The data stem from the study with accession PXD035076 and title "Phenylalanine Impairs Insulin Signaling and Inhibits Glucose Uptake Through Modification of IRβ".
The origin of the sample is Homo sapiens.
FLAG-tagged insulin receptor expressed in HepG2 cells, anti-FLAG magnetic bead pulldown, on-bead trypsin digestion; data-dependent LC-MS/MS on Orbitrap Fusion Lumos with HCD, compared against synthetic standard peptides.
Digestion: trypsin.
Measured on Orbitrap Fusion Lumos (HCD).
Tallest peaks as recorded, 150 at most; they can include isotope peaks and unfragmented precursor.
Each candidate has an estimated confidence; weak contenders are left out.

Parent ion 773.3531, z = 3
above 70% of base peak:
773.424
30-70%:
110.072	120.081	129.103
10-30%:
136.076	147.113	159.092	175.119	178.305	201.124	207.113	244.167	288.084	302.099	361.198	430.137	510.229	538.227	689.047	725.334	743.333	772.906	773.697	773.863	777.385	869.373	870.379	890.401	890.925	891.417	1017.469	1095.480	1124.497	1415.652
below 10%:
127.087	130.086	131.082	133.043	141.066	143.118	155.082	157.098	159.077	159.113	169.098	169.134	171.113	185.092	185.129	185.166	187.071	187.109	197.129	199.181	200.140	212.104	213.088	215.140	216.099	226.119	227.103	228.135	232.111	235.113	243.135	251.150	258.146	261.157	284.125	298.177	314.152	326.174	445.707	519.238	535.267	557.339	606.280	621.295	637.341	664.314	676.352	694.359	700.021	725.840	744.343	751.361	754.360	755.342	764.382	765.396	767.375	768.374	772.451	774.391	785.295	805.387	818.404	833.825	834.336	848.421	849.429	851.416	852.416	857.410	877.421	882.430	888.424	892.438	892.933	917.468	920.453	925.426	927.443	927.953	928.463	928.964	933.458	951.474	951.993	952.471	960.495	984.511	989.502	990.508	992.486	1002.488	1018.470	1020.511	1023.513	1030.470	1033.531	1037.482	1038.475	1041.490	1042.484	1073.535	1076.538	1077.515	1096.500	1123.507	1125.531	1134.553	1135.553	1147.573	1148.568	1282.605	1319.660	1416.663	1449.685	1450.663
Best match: DD(cam)LHPSFPEVSFFHSEENK - 0.35; else D(cam)DLHPSFPEVSFFHSEENK - 0.30; else (cam)-DDLHPSFPEVSFFHSEENK - 0.05; else anything else - 0.30
These differ only in where the modification sits.
Annotation (top candidate):
* 129.103 = y1-18
* 120.081 = imm F
* 110.072 = imm H
* 1124.497 = y9
* 538.227 = b4
* 869.373 = b7
* 1095.480 = b9
* 891.417 = b15-18^2+
* 147.113 = y1
* 510.229 = y8-18^2+
* 743.333 = y6
* 870.379 = b7 isotope
* 288.084 = b2
* 890.925 = y15^2+
* 890.401 = y7
* 725.334 = y12^2+
* 261.157 = y2
* 1449.685 = y12
* 606.280 = y5
* 326.174 = int. PEV
* 130.086 = y1-17
* 1037.482 = y8
* 725.840 = y12^2+ isotope
* 445.707 = y7^2+
* 519.238 = y4
* 131.082 = y2^2+